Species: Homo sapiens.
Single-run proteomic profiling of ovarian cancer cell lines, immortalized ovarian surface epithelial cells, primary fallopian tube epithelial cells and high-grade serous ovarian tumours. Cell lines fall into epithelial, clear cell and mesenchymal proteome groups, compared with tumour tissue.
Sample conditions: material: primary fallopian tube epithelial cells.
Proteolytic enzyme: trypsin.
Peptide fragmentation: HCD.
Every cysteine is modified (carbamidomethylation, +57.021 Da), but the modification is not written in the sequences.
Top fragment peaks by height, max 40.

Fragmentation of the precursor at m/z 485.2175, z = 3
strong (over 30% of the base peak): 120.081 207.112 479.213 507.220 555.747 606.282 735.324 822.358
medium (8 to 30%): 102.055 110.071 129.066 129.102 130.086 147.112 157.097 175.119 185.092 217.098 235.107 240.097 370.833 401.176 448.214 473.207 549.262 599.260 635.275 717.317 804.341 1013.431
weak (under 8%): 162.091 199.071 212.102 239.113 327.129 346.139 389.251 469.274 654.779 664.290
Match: QQSPPDHEECVK - 99%
Modified residues: only the fixed ones | Error: +0.2 ppm | Intensity explained: 39% | Bonds covered: 6 of 11 | Observed mass: 1452.631 Da
Fragment matches: {"immonium E": 102.055, "immonium H": 110.071, "y1-H2O": 129.102, "y1-NH3": 130.086, "y1": 147.112, "b2-H2O": 239.113, "b2-NH3": 240.097, "b3-NH3": 327.129, "y9³⁺": 370.833, "y6²⁺": 401.176, "precursor-H2O³⁺": 479.213, "y8²⁺": 507.220, "y9²⁺": 555.747, "y10²⁺": 599.260, "b6-H2O": 635.275, "y11-NH3²⁺": 654.779, "y5": 664.290, "y8": 1013.431}